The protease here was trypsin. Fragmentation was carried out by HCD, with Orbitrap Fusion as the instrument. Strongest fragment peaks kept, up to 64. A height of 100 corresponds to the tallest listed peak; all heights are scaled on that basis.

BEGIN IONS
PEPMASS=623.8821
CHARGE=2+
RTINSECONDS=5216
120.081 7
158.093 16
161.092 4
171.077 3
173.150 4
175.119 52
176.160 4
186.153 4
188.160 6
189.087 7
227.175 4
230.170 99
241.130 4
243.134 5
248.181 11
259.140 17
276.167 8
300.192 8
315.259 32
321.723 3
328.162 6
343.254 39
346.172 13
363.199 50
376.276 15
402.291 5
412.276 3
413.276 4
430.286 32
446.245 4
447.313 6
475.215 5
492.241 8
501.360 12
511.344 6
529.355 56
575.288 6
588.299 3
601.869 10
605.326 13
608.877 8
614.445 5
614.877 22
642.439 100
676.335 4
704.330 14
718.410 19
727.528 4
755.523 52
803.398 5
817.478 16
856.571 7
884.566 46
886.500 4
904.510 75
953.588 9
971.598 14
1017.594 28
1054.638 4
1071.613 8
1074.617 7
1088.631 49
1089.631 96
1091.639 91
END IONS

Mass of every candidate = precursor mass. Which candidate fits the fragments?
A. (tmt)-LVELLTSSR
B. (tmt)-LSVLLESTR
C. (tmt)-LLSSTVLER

B, peptide (tmt)-LSVLLESTR. Match counts for b and y ions: 3 for A, 15 for B and 3 for C.

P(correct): 99%
Fragment matches: y1-NH3 at 158.093 | int. ST-CO at 161.092 | int. ST-H2O at 171.077 | y1 at 175.119 | int. ST at 189.087 | int. LL at 227.175 | intact tag at 230.170 | int. LE at 243.134 | y2-NH3 at 259.140 | y2 at 276.167 | int. SVL at 300.192 | a1 at 315.259 | b1 at 343.254 | y3-NH3 at 346.172 | y3 at 363.199 | a2 at 402.291 | b2-H2O at 412.276 | int. SVLL at 413.276 | b2 at 430.286 | y4-NH3 at 475.215 | y4 at 492.241 | a3 at 501.360 | b3-H2O at 511.344 | b3 at 529.355 | y5-NH3 at 588.299 | y5 at 605.326 | a4 at 614.445 | precursor-H2O++ at 614.877 | b4 at 642.439 | y6 at 718.410 | a5 at 727.528 | b5 at 755.523 | y7 at 817.478 | a6 at 856.571 | b6 at 884.566 | y8-H2O at 886.500 | y8 at 904.510 | b7-H2O at 953.588 | b7 at 971.598 | b8-H2O at 1054.638